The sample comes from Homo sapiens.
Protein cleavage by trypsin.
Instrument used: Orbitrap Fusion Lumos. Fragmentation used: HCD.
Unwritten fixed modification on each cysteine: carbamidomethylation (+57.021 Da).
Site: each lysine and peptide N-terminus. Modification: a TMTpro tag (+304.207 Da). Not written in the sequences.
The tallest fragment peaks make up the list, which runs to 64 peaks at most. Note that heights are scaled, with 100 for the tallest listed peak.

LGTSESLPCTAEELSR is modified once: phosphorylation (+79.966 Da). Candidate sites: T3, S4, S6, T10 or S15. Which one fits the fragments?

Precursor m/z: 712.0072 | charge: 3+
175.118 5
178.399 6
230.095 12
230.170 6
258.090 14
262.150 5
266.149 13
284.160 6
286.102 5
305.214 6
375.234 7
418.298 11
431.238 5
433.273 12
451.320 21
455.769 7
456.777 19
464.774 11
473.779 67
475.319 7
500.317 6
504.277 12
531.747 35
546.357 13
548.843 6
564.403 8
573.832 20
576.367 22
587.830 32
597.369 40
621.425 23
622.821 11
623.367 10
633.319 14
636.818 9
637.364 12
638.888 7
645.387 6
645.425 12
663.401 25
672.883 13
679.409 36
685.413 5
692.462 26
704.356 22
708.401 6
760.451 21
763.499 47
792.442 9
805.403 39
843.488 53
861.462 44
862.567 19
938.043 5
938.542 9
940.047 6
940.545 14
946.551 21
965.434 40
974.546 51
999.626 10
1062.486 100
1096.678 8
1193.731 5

site: S6 | peptide: LGTSES[Phospho]LPCTAEELSR. Placement on S6 fits b4 at 663.401 and b5 at 792.442; placement on S4 does not. Fits S6, not T3: b3 at 576.367, b4 at 663.401 and b5 at 792.442. Evidence: y7 at 805.403, y8 at 965.434 and y9 at 1062.486. Fits S6. Does not fit T10.

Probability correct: 99%
Assignments: y1 = 175.118 | y2 = 262.150 | intact tag = 305.214 | y3 = 375.234 | b1 = 418.298 | b2 = 475.319 | y4 = 504.277 | y9(2+) = 531.747 | b3 = 576.367 | y5 = 633.319 | b4-H2O = 645.387 | b4 = 663.401 | y6 = 704.356 | b5 = 792.442 | y7 = 805.403 | b6-H3PO4 = 861.462 | y8 = 965.434 | b7-H3PO4 = 974.546 | y9 = 1062.486